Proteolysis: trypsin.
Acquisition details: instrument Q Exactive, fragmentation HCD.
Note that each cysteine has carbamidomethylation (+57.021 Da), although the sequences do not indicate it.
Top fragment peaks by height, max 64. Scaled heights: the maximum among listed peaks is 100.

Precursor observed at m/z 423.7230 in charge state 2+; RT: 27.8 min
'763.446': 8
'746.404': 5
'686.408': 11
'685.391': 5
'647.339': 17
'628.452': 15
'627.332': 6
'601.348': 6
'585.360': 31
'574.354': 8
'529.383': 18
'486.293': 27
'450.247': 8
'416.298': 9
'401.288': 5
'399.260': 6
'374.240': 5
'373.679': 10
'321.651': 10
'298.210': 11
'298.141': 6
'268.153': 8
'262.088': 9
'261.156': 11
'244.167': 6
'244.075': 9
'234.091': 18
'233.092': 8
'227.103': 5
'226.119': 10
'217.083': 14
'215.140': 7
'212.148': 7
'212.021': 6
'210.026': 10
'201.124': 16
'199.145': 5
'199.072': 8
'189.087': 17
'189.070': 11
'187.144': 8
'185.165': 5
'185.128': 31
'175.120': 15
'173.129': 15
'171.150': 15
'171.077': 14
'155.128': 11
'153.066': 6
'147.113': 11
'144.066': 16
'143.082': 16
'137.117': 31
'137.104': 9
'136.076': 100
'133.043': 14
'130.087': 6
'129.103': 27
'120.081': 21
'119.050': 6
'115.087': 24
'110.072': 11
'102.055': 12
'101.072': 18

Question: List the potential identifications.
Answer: CTVSLTR(+10.01)
ID confidence: firm
Also possible: none

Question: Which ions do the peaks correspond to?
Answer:
ion	m/z
y1	185.128
y3	399.260
y4	486.293
y5	585.360
y6	686.408
b2	262.088
b2-H2O	244.075
a1	133.043
a2	234.091

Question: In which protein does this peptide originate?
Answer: SPATS2-like protein (SPATS2L, Q9NUQ6, Homo sapiens), residues 231 to 237.